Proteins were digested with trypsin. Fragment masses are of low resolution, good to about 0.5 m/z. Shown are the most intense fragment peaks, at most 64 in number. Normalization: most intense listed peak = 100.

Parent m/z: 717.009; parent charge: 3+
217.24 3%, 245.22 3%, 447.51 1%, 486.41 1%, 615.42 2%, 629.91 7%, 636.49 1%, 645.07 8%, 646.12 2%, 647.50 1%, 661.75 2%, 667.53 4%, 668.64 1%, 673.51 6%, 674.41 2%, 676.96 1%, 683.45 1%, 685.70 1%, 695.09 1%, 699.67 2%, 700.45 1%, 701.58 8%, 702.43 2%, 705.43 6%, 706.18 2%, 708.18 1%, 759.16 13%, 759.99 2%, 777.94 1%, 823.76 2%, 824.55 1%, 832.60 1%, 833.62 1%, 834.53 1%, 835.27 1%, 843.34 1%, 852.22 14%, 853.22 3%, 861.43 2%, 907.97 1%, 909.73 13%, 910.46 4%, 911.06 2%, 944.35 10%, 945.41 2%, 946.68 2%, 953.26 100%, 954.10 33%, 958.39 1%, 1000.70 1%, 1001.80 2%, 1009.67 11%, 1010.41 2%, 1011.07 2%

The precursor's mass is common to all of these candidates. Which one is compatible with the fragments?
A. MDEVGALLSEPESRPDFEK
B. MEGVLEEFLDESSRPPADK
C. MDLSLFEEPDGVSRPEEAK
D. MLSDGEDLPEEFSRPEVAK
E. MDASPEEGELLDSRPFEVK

Choice D, MLSDGEDLPEEFSRPEVAK. b and y ions matched in the spectrum: 2 for A, 5 for B, 5 for C, 14 for D and 6 for E.

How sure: firm
Assigned peaks: 217.24: a2 | 245.22: b2 | 645.07: y11(2+) | 701.58: y12(2+) | 759.16: y13(2+) | 852.22: y15(2+) or b15(2+) | 909.73: y16(2+) | 944.35: y17-H2O(2+) or y17-NH3(2+) | 953.26: y17(2+) | 1009.67: y18(2+)